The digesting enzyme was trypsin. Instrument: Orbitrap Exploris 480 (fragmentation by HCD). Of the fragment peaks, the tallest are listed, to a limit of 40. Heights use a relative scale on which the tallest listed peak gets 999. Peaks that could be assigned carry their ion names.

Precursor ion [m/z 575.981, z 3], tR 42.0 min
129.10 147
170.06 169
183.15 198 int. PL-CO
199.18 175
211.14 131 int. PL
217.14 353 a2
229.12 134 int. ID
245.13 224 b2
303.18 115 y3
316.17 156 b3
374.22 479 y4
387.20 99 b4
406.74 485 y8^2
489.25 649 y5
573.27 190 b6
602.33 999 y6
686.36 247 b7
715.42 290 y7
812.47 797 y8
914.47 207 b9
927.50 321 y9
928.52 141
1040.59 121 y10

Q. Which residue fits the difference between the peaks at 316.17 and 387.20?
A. That is a gap of 71.03, so it matches alanine (A) (residue mass 71.04).

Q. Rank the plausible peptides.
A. MLAAEGLIDPLLDAGAR - very high

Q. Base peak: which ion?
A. The ion y6 gives the peak at m/z 602.33; it corresponds to the last 6 residues (LDAGAR), charge 1+.

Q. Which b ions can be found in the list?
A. b2, b3, b4, b6, b7 and b9.

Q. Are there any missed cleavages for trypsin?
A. Zero missed sites.